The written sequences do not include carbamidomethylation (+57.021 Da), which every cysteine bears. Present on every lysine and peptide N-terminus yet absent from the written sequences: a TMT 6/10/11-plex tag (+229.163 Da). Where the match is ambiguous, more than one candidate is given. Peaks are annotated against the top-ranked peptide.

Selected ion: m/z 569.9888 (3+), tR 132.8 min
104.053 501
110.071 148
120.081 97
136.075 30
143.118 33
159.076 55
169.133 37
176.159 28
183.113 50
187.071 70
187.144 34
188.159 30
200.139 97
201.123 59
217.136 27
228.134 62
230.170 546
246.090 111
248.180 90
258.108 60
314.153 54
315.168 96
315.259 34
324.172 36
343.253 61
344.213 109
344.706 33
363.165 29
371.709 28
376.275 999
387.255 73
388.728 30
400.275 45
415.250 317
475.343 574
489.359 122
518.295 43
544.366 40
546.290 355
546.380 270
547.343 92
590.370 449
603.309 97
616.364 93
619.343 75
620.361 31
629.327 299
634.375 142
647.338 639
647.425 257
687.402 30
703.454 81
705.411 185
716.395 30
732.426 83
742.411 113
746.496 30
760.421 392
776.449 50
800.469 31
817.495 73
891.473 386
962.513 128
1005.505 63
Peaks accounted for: 376.275 is y1+ +K | 475.343 is y2+ +V | 590.370 is y3+ +D | 703.454 is y4+ +L | 817.495 is y5+ +N | 344.213 is b1+ +N | 415.250 is b2+ +A | 546.290 is b3+ +M | 647.338 is b4+ +T | 760.421 is b5+ +L | 1005.505 is b7+ +MN | 800.469 is y5-NH3+ | 629.327 is b4-H2O+ | 742.411 is b5-H2O+ | 387.255 is a2+ | 518.295 is a3+ | 619.343 is a4+ | 732.426 is a5+ | 200.139 is NL-CO internal | 228.134 is NL internal | 246.090 is MN internal | 104.053 is immonium M | 230.170 is cleaved tag
Assignment: NAMTLMNLDVK, 99%
PTMs: only the fixed ones
Molecular formula: C68[13C]8H132N16[15N]2O21S2
Mass error: -1.1 ppm
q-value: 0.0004
Taxon: Mus musculus
Order not shown by the fragments: none

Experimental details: Species: Mus musculus. The peptides come from proteins digested with trypsin. MS instrument: Q Exactive | fragmentation: HCD.